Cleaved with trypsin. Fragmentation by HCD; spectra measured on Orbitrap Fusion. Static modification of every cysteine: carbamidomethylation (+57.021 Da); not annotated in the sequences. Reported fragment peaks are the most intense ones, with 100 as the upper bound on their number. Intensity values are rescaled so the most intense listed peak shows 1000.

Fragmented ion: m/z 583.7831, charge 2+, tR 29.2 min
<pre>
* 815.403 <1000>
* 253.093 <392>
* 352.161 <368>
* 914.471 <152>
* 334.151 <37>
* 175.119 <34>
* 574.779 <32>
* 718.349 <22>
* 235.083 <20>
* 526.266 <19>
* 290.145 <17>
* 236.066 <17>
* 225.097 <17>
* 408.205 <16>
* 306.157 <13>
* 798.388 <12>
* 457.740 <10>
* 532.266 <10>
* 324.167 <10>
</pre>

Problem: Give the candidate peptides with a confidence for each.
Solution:
#1 DHVPWLEDR - 0.99

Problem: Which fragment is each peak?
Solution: 175.119 [y1 +R], 290.145 [y2 +D], 532.266 [y4 +LE], 718.349 [y5 +W], 815.403 [y6 +P], 408.205 [y6 2+], 914.471 [y7 +V], 457.740 [y7 2+], 526.266 [y8 2+ +H], 253.093 [b2 +DH], 352.161 [b3 +V], 235.083 [b2-H2O], 334.151 [b3-H2O], 225.097 [a2], 324.167 [a3], 574.779 [p-H2O 2+]

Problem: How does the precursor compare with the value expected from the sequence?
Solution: theoretical_mz=583.7831; error=0.0 ppm.